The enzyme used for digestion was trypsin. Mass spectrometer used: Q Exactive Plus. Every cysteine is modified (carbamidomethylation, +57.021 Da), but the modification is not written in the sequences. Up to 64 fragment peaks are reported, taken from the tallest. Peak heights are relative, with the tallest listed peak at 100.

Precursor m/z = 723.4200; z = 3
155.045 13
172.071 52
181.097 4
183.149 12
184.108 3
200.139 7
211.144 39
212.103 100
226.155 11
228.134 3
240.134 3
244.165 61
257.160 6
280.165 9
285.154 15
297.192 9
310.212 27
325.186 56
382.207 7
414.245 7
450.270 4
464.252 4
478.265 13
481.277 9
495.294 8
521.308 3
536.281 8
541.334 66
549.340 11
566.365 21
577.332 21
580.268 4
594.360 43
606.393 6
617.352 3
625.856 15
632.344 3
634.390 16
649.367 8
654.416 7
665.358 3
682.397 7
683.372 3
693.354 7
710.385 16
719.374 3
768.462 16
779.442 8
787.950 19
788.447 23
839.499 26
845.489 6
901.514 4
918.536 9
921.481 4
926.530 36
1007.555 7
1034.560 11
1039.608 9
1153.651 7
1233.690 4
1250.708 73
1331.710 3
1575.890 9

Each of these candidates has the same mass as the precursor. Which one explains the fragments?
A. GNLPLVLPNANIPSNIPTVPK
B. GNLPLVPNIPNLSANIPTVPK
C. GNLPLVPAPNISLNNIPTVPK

The answer is B, GNLPLVPNIPNLSANIPTVPK. How many b and y ions does each candidate match? 13 for A, 19 for B and 10 for C.

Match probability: 0.99
Peaks accounted for:
212.10	internal-PN
1250.71	y12
541.33	y5
244.17	y2
325.19	internal-NLP
172.07	b2
594.36	b6
211.14	internal-LP
926.53	y9
310.21	internal-PLV
839.50	y8
788.45	y15^2 iso1
566.37	a6
577.33	y11^2
787.95	y15^2
768.46	y7
634.39	internal-PLVPNI
625.86	y12^2
285.15	b3
155.05	b2-NH3
478.27	b5-NH3
183.15	internal-LP-CO
226.16	y2-H2O
1039.61	y10
918.54	b9
779.44	y15-NH3^2
536.28	internal-PNIPN
649.37	internal-PNIPNL
495.29	b5
382.21	b4
654.42	y6
1153.65	y11
200.14	internal-NL-CO
682.40	y13^2
257.16	a3
1233.69	y12-NH3
901.51	b9-NH3
228.13	internal-NL
617.35	y12-NH3^2
184.11	internal-PN-CO
521.31	internal-PLVPN